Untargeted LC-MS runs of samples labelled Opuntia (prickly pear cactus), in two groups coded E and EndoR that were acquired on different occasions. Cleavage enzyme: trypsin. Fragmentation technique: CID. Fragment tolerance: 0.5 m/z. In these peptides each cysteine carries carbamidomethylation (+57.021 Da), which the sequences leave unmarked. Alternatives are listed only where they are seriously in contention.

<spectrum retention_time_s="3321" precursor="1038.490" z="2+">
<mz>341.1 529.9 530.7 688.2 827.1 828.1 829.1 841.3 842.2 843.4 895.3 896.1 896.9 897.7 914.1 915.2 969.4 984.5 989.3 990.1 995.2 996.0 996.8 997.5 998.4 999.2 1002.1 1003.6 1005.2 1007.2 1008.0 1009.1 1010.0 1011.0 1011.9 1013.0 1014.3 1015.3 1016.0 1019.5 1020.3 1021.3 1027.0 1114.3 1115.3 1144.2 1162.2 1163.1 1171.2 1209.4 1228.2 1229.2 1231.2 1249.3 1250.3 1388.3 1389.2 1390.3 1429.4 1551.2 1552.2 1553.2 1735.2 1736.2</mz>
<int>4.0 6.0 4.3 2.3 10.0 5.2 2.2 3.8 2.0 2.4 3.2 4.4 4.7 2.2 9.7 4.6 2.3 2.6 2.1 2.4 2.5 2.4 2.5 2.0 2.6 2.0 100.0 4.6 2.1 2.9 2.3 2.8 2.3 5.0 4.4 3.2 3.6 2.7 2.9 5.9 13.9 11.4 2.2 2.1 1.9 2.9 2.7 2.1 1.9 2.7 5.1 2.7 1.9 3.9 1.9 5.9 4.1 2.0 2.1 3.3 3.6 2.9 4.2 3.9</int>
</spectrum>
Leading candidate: SPVLQYCGGSLSPEMEPPK
Confidence in the match: very strong, 99%
Mods: only the fixed ones
Calculated mass: 2074.9704 Da
Cleavages seen: 7 of 18
Observed mass: 2074.965 Da
What each peak is:
y_3	341.1
b_6	688.2
y_7	827.1
y_7 iso1	828.1
y_8-H2O	896.1
y_8	914.1
y_8 iso1	915.2
y_10	1114.3
b_11-H2O	1144.2
b_11	1162.2
b_11 iso1	1163.1
y_11	1171.2
y_12	1228.2
y_12 iso1	1229.2
b_12-H2O	1231.2
b_12	1249.3
b_12 iso1	1250.3
y_13	1388.3
y_13 iso1	1389.2